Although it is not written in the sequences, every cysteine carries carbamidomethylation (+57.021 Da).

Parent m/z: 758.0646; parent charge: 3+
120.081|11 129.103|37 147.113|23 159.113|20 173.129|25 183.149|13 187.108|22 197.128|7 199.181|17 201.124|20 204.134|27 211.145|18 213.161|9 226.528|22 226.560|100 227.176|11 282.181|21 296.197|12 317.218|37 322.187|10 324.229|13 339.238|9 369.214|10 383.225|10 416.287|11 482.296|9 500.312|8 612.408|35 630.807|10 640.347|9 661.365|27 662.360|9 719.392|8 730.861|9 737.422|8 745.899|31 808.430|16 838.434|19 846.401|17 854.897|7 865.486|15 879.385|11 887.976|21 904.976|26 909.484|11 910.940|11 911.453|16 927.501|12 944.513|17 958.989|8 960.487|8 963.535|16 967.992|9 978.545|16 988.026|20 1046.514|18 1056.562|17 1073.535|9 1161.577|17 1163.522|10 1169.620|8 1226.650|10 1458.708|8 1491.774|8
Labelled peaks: y2+ +FR = 322.187, y5+ +PLE = 661.365, y6+ +F = 808.430, y7+ +T = 909.484, y9+ +DH = 1161.577, y12++ +AEV = 730.861, y15++ +LSC = 910.940, b3+ +KPL = 339.238, b11+ = 1226.650, b8-H2O+ = 865.486, imm F = 120.081
Rank 1: KPLLLSCAEVDHTFPLEFR [high]
Formula: C104H162N26O29S
Calculated monoisotopic mass: 2271.1722 Da
Precursor error: -0.1 ppm
Bonds covered: 9 of 18
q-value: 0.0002
Protein: Dienelactone hydrolase domain-containing protein (FOMPIDRAFT_1030925, S8FM91)
Residues: 177-195
Order taken from the database: K1-L3, L5-C7, A8-V10, P15-E17, F18-R19
Probable co-eluting peptide: VSLSLVANPSHLEAEDPVVLGK/3 at m/z 758.75, with y1+ = 147.113, b2+ = 187.108, y2+ = 204.134, y3+ = 317.218, y4+ = 416.287, y6+ = 612.408, y10+ = 1056.562

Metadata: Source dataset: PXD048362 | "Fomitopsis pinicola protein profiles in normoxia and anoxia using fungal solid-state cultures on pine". The origin of the sample is Fomitopsis pinicola. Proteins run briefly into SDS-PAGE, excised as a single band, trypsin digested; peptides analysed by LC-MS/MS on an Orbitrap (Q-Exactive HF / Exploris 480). Proteolysis: trypsin. Spectra from Orbitrap Exploris 480.